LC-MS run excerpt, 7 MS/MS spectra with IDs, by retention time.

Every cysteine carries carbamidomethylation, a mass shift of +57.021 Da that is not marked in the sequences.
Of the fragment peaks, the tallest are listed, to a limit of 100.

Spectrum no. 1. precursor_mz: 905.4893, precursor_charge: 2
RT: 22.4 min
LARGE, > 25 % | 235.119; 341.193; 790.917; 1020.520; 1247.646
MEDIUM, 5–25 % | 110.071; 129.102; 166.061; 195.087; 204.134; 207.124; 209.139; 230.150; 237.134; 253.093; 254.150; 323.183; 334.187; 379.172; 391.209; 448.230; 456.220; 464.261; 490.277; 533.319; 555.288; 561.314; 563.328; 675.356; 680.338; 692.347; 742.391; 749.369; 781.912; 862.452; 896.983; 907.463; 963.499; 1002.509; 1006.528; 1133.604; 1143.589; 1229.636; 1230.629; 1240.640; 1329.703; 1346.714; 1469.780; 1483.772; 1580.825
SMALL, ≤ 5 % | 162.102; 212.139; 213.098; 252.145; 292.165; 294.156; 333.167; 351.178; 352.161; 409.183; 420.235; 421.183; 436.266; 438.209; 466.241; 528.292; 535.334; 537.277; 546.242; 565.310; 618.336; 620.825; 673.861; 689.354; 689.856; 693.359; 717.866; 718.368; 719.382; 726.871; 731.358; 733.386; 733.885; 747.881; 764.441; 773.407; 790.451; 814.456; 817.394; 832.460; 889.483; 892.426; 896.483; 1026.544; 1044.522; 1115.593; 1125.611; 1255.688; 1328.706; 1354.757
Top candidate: TKPHVNIGTIGHVDHGK (prob. 0.99)
Formula: C79H128N26O23
Monoisotopic mass: 1808.9646 Da
Precursor error: -0.3 ppm
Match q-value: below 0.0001
Measured neutral mass: 1808.964 Da
Fragment matches:
ion	m/z
immonium H	110.071
y1-H2O	129.102
int(GH)	195.087
y2	204.134
int(PH-CO)	207.124
int(HV-CO)	209.139
b2-H2O	212.139
b2	230.150
int(PH)	235.119
int(HV)	237.134
int(DH)	253.093
int(GHV)	294.156
y3-H2O	323.183
int(PHV)	334.187
y3	341.193
int(HVN)	351.178
int(HVD)	352.161
int(GHVD)	409.183
a4	436.266
y4-H2O	438.209
int(PHVN)	448.230
y4	456.220
b4	464.261
a5	535.334
y5-H2O	537.277
y5	555.288
int(PHVNI)	561.314
b5	563.328
int(PHVNIG)	618.336
y13²⁺	673.861
y6	692.347
y7-H2O	731.358
y14-H2O²⁺	733.386
y14-H2O²⁺ iso1	733.885
y14²⁺	742.391
y7	749.369
y15-H2O²⁺	781.912
b7	790.451
y15²⁺	790.917
y8	862.452
p-H2O²⁺	896.483
p-NH3²⁺	896.983
y9	963.499
y10-H2O	1002.509
y10	1020.520
y11-H2O	1115.593
y11	1133.604
y12-H2O	1229.636
y12-NH3	1230.629
y12	1247.646
b12	1255.688
y13-H2O	1328.706
y13-H2O iso1	1329.703
y13	1346.714
b13	1354.757
b14	1469.780
y14	1483.772
y15	1580.825

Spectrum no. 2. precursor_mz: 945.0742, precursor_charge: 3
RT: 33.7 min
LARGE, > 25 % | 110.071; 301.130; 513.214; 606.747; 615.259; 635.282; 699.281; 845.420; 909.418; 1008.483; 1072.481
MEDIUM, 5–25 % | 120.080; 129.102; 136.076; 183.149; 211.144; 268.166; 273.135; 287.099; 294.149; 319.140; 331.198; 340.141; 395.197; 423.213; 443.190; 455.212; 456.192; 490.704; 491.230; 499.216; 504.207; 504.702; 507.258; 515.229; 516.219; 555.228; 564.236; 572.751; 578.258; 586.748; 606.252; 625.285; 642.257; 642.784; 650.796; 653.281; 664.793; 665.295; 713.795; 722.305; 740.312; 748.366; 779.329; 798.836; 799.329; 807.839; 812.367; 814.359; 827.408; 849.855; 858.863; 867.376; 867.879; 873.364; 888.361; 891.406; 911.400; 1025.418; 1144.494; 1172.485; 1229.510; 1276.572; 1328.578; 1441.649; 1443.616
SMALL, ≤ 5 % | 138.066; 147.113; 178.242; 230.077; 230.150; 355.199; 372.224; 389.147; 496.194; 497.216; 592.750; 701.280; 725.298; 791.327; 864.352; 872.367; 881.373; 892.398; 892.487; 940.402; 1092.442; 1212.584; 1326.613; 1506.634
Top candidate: HYTNHSGNNFGVDNGFYPLGSCTM(ox)K (prob. 0.99)
Formula: C122H173N35O40S2
Monoisotopic mass: 2832.2020 Da
Precursor error: -0.5 ppm
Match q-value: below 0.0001
Measured neutral mass: 2832.201 Da
Fragment matches:
ion	m/z
immonium H	110.071
immonium F	120.080
y1-H2O	129.102
immonium Y	136.076
y1	147.113
int(PL-CO)	183.149
int(PL)	211.144
int(DN)	230.077
y2-CH4SO	230.150
int(PLG)	268.166
a2	273.135
int(DNG)	287.099
y2	294.149
b2	301.130
int(NFG)	319.140
y3-CH4SO	331.198
int(PLGS)	355.199
y3	395.197
y8-CH4SO²⁺	423.213
y8²⁺	455.212
b8²⁺	456.192
y4-CH4SO	491.230
b9-H2O²⁺	504.207
b9-NH3²⁺	504.702
b9²⁺	513.214
int(PLGSC)	515.229
b4	516.219
y4	555.228
y5-CH4SO	578.258
b10²⁺	586.748
b11-H2O²⁺	606.252
b11-NH3²⁺	606.747
b11²⁺	615.259
a5	625.285
y6-CH4SO	635.282
y5	642.257
b5	653.281
b12²⁺	664.793
b12²⁺ iso1	665.295
y6	699.281
b13-NH3²⁺	713.795
b13²⁺	722.305
b6	740.312
y7-CH4SO	748.366
b14²⁺	779.329
b15-H2O²⁺	798.836
b15-NH3²⁺	799.329
b15²⁺	807.839
y7	812.367
y8-CH4SO	845.420
b16-H2O²⁺	872.367
b16²⁺	881.373
y8-H2O	891.406
y8-NH3	892.398
y8	909.418
y9-CH4SO	1008.483
b9	1025.418
y9	1072.481
a10	1144.494
b10	1172.485
b11	1229.510
y11	1276.572
y12-CH4SO	1326.613
b12	1328.578
y13-CH4SO	1441.649
b13	1443.616

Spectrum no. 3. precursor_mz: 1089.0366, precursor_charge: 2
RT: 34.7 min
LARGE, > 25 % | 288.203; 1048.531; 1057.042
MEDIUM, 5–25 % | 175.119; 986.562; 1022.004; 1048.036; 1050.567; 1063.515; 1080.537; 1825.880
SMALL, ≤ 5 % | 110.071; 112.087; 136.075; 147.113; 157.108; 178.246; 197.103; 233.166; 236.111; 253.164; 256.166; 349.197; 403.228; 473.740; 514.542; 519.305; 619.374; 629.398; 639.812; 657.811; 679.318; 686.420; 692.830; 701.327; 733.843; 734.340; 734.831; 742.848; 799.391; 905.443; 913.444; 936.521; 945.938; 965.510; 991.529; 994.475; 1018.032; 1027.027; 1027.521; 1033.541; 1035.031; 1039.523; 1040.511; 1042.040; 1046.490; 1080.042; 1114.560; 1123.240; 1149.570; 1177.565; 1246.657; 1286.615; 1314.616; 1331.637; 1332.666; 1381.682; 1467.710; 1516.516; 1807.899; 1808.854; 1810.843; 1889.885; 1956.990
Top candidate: RGYGIVSGGTDNHSM(ox)LLDLR (prob. 0.90)
Formula: C91H149N29O31S
Monoisotopic mass: 2176.0695 Da
Precursor error: -5.0 ppm
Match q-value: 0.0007
Measured neutral mass: 2176.059 Da
Fragment matches:
ion	m/z
immonium H	110.071
immonium R-NH3	112.087
immonium Y	136.075
y1-H2O	157.108
y1	175.119
b2-NH3	197.103
y2	288.203
a3	349.197
y3	403.228
y5	629.398
b13²⁺	657.811
b14²⁺	701.327
y8-CH4SO	936.521
b11-NH3	1046.490
y9-CH4SO	1050.567
p-CH4SO²⁺	1057.042
b11	1063.515
p-H2O²⁺	1080.042
p-H2O²⁺ iso1	1080.537
y9	1114.560
a12	1149.570
b12	1177.565
a13	1286.615
b13	1314.616
y14-CH4SO	1467.710
b18-CH4SO	1825.880
b18	1889.885

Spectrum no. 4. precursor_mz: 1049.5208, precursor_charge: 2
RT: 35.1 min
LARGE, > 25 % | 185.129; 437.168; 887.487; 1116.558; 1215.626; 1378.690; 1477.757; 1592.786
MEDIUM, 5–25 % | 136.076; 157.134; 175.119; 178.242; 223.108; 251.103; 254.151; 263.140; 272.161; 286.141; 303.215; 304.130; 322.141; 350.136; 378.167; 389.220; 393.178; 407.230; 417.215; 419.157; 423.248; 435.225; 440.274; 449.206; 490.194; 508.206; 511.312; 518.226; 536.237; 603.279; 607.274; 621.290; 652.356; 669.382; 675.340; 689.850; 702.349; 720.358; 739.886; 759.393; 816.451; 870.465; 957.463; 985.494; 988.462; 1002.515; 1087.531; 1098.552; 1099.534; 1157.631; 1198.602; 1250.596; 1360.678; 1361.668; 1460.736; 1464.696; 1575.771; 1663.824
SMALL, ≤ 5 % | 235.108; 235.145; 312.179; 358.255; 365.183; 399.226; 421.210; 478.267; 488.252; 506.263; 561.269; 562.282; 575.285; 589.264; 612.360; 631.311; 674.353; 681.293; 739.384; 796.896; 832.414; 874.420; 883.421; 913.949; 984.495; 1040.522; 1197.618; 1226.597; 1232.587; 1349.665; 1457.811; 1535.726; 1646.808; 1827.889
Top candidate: LASYADVYVNDAFGTAHRK (prob. 0.99)
Formula: C94H140N26O29
Monoisotopic mass: 2097.0280 Da
Precursor error: -0.4 ppm
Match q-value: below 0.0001
Measured neutral mass: 2097.027 Da
Fragment matches:
ion	m/z
immonium Y	136.076
a2	157.134
b2	185.129
int(SY-CO)	223.108
int(YA)	235.108
int(VY-CO)	235.145
int(SY)	251.103
b3-H2O	254.151
int(VY)	263.140
b3	272.161
int(ADV)	286.141
y2	303.215
int(ASY-H2O)	304.130
int(ASY)	322.141
int(YAD)	350.136
int(DVY)	378.167
int(ASYA)	393.178
a4	407.230
b4-H2O	417.215
y3-NH3	423.248
b4	435.225
int(SYAD)	437.168
y3	440.274
int(YADV)	449.206
a5	478.267
b5-H2O	488.252
b5	506.263
y4	511.312
b6-H2O	603.279
y5	612.360
b6	621.290
y6-NH3	652.356
y6	669.382
y12²⁺	689.850
b7-H2O	702.349
b7	720.358
y13²⁺	739.384
y13²⁺ iso1	739.886
y14²⁺	796.896
y7	816.451
y15²⁺	832.414
y8-NH3	870.465
b8	883.421
y8	887.487
y16²⁺	913.949
y17²⁺	957.463
y9-H2O	984.495
y9-NH3	985.494
y9	1002.515
p-H2O²⁺	1040.522
y10-H2O	1098.552
y10-NH3	1099.534
y10	1116.558
y11-H2O	1197.618
y11-NH3	1198.602
y11	1215.626
y12-H2O	1360.678
y12-NH3	1361.668
y12	1378.690
y13-NH3	1460.736
y13	1477.757
y14-NH3	1575.771
y14	1592.786
y15-NH3	1646.808
y15	1663.824

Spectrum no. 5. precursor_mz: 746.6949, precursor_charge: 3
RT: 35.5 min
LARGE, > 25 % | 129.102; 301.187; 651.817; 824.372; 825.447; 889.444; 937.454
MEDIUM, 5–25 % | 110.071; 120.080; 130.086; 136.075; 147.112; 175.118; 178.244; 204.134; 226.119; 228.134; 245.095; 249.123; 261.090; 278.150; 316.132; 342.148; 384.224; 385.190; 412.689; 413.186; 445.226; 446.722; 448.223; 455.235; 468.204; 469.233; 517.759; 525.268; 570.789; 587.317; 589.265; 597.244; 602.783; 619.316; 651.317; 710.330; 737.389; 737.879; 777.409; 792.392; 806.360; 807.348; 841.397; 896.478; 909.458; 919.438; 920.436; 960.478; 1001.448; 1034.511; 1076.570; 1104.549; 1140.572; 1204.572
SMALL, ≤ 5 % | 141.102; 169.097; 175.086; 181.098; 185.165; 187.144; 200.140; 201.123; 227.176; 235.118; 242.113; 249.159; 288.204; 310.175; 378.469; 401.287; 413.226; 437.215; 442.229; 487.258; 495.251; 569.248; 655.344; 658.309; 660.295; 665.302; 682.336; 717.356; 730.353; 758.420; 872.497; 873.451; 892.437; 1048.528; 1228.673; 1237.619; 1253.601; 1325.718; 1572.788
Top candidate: CGLHEINLPPM(ox)APGSSIM(ox)PGK (prob. 0.99)
Formula: C95H156N26O30S3
Monoisotopic mass: 2237.0643 Da
Precursor error: -0.6 ppm
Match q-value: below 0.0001
Measured neutral mass: 2237.063 Da
Fragment matches:
ion	m/z
immonium H	110.071
y1-H2O	129.102
y1-NH3	130.086
int(AP-CO)	141.102
y1	147.112
int(AP)	169.097
int(IN-CO)	200.140
int(SI)	201.123
y2	204.134
int(APG)	226.119
int(IN)	228.134
int(PGS)	242.113
int(PM(ox))	245.095
y3	301.187
int(PM(ox)A)	316.132
int(PPM(ox))	342.148
y4-CH4SO	384.224
b7²⁺	412.689
int(PPM(ox)A)	413.186
y9-CH4SO²⁺	413.226
int(GLHE)	437.215
int(PGSSI)	442.229
y9²⁺	445.226
y4	448.223
int(LPPM(ox))	455.235
b4	468.204
b8²⁺	469.233
b9²⁺	517.759
a5	569.248
y12-CH4SO²⁺	570.789
int(PGSSIM(ox))	589.265
b5	597.244
y12²⁺	602.783
y13-CH4SO²⁺	619.316
y13²⁺	651.317
y13²⁺ iso1	651.817
a6	682.336
b6	710.330
y7-H2O	717.356
y8	792.392
b7-H2O	806.360
b7-NH3	807.348
b7	824.372
y9-CH4SO	825.447
y9	889.444
y10-CH4SO	896.478
a8	909.458
b8-H2O	919.438
b8-NH3	920.436
b8	937.454
y10	960.478
b9	1034.511
y12-CH4SO	1140.572
y12	1204.572
y13-CH4SO	1237.619

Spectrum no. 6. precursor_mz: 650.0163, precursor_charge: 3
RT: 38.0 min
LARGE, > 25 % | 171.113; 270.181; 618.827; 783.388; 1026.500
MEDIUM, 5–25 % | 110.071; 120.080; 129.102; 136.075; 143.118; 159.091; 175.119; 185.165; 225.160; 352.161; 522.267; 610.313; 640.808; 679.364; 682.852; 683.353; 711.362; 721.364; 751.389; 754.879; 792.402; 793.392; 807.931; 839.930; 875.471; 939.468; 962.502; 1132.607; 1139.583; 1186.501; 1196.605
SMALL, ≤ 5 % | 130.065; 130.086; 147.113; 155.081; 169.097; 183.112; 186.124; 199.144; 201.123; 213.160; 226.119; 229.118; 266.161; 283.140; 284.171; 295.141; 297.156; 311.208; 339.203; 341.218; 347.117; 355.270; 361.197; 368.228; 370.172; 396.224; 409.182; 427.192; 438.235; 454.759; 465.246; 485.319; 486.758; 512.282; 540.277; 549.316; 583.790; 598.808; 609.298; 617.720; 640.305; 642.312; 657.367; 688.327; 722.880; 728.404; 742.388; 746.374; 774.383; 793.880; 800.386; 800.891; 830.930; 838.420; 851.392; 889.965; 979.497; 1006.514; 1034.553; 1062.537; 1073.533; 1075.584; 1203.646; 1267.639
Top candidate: VAVIGSGPAGLSFAGDM(ox)VKR (prob. 0.99)
Formula: C85H142N24O26S
Monoisotopic mass: 1947.0248 Da
Precursor error: +1.2 ppm
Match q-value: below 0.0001
Measured neutral mass: 1947.027 Da
Fragment matches:
ion	m/z
immonium F	120.080
a2	143.118
b2	171.113
y1	175.119
int(GPA)	226.119
b3	270.181
int(GPAG)	283.140
int(PAGL)	339.203
int(AVIG)	341.218
y4-CH4SO	485.319
y4	549.316
y11²⁺	598.808
y6-CH4SO	657.367
y14-CH4SO²⁺	679.364
y13²⁺	682.852
y13²⁺ iso1	683.353
y14²⁺	711.362
y6	721.364
y15-CH4SO²⁺	722.880
y7-CH4SO	728.404
y16-CH4SO²⁺	751.389
y15²⁺	754.879
y7-H2O	774.383
y16²⁺	783.388
y7	792.402
y17-CH4SO²⁺	807.931
y17-H2O²⁺	830.930
y17²⁺	839.930
y8-CH4SO	875.471
y8	939.468
y9-CH4SO	962.502
y9	1026.500
y10-CH4SO	1075.584
y11-CH4SO	1132.607
y10	1139.583
y11	1196.605
y12-CH4SO	1203.646
y12	1267.639

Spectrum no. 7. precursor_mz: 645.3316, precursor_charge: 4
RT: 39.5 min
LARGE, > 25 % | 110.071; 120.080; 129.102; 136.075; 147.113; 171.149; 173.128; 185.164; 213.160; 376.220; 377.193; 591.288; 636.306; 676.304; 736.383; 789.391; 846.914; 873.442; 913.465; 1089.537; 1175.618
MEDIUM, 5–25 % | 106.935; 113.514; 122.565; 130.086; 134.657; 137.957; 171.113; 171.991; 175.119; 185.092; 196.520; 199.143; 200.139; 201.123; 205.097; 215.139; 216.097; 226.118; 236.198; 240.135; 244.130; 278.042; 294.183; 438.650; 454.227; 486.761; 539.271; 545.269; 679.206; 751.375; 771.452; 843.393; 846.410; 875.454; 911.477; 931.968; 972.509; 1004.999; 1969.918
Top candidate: VLNDKFGITDGLMTTVHSTTATQK (prob. 0.90)
Formula: C111H184N30O38S
Monoisotopic mass: 2577.3109 Da
Precursor error: -5.3 ppm
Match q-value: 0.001
Measured neutral mass: 2577.297 Da
Fragment matches:
ion	m/z
immonium H	110.071
immonium F	120.080
y1-H2O	129.102
y1-NH3	130.086
y1	147.113
a2	185.164
b2	213.160
y3	376.220
y9²⁺	486.761
y7	736.383
y21³⁺	751.375
y22³⁺	789.391
y16²⁺	846.410
y16²⁺ iso1	846.914
y8	873.442
b17-NH3²⁺	913.465
y9	972.509
y19²⁺	1004.999

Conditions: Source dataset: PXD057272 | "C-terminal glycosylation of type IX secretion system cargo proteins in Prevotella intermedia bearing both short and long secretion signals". The origin of the sample is Prevotella intermedia ATCC 25611 = DSM 20706. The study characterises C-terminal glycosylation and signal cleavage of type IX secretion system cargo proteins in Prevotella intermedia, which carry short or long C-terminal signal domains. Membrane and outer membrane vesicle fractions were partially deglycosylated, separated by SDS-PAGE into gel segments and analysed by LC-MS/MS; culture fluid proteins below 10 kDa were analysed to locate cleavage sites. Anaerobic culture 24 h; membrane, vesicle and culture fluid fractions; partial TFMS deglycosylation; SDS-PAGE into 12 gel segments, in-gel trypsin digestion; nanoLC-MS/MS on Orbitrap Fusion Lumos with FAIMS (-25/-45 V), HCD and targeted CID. Digest: trypsin. The mass spectrometer was Orbitrap Fusion Lumos.